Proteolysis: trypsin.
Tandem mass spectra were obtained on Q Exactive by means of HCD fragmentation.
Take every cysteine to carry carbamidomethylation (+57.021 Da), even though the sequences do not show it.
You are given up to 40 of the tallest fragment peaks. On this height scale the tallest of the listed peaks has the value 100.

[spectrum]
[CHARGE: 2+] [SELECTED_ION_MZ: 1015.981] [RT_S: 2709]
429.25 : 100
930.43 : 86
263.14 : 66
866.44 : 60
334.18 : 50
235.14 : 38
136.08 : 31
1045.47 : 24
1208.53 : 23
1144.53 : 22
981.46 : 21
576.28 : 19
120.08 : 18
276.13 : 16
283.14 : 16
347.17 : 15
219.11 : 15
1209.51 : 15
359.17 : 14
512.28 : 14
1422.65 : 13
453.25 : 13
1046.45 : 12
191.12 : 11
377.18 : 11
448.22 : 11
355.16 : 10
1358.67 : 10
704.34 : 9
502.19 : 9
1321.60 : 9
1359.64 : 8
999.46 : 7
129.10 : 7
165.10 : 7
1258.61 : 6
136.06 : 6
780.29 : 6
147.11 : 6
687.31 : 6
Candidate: YVAFQTLYDPEQM[Oxidation]PGQK, 99%
Formula: C92H135N21O29S
Matched intensity: 88%
Backbone bonds with an ion: 11 of 16
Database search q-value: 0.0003
Precursor neutral mass: 2029.947 Da
Order taken from the database: Y1-V2, F4-Q5, P10-E11, P14-Q16
Marked peaks: y1 147.11, y4 429.25, y5 576.28, y6 704.34, y8 930.43, y9 1045.47, y10 1208.53, y11 1321.60, y12 1422.65, b2 263.14, b3 334.18, y1-H2O 129.10, y5-CH4SO 512.28, y6-NH3 687.31, y8-CH4SO 866.44, y9-CH4SO 981.46, y10-CH4SO 1144.53, a2 235.14, internal-AF-CO 191.12, internal-AF 219.11, internal-FQ 276.13, internal-PGQ 283.14, internal-AFQ 347.17, internal-PEQ 355.16, internal-FQT-H2O 359.17, internal-FQT 377.18, internal-AFQT 448.22, F immonium 120.08, Y immonium 136.08